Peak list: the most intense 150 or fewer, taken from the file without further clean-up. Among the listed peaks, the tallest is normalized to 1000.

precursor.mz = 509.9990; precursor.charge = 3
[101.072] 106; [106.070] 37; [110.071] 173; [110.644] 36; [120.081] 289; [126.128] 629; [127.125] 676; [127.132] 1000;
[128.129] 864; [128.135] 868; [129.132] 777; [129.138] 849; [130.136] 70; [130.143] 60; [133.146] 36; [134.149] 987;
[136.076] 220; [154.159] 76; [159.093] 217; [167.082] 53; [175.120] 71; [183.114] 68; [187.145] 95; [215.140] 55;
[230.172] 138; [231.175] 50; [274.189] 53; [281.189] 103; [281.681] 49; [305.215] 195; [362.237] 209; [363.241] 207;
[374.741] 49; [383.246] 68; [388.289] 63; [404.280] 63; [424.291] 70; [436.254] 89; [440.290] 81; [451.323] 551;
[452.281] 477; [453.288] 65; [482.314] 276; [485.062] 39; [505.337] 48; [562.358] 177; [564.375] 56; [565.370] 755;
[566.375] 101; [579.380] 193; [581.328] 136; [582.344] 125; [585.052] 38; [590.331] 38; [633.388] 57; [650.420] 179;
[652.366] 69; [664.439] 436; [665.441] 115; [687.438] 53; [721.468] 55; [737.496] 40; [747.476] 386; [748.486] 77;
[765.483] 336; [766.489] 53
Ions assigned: 101.072 -> immonium Q | 120.081 -> immonium F | 126.128 -> tag reporter | 127.125 -> tag reporter | 127.132 -> tag reporter | 128.129 -> tag reporter | 128.135 -> tag reporter | 129.132 -> tag reporter | 129.138 -> tag reporter | 130.136 -> tag reporter | 130.143 -> tag reporter | 133.146 -> tag reporter | 134.149 -> tag reporter | 187.145 -> int. TL-CO | 215.140 -> int. TL | 281.681 -> y2-NH3^2 | 305.215 -> cleaved tag | 424.291 -> a1 | 451.323 -> y1 | 452.281 -> b1 | 453.288 -> b1 13C | 482.314 -> y6^2 | 562.358 -> y2-NH3 | 565.370 -> b2 | 566.375 -> b2 13C | 579.380 -> y2 | 633.388 -> y3-NH3 | 650.420 -> y3 | 664.439 -> b3 | 665.441 -> b3 13C | 737.496 -> a4 | 747.476 -> b4-H2O | 748.486 -> b4-H2O 13C | 765.483 -> b4 | 766.489 -> b4 13C
Matches: {"(tmtpro)-FLVTLAQK(tmtpro)": "near certain, 99%"}
Formula: C60[13C]14H124N12[15N]4O17
Theoretical neutral mass: 1526.9681 Da
Error: +4.6 ppm
Matched intensity: 81%
Bond coverage: 7 of 7
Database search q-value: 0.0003
Protein match: Ubiquitin carboxyl-terminal hydrolase 24 (Usp24, B1AY13)
Position in protein: 2499-2506
Neutral mass: 1526.975 Da

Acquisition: The sample was taken from Mus musculus. Conditions of this sample: material: medial prefrontal cortex. Enzymatic digestion was performed using trypsin. Note that the instrument was Orbitrap Fusion Lumos.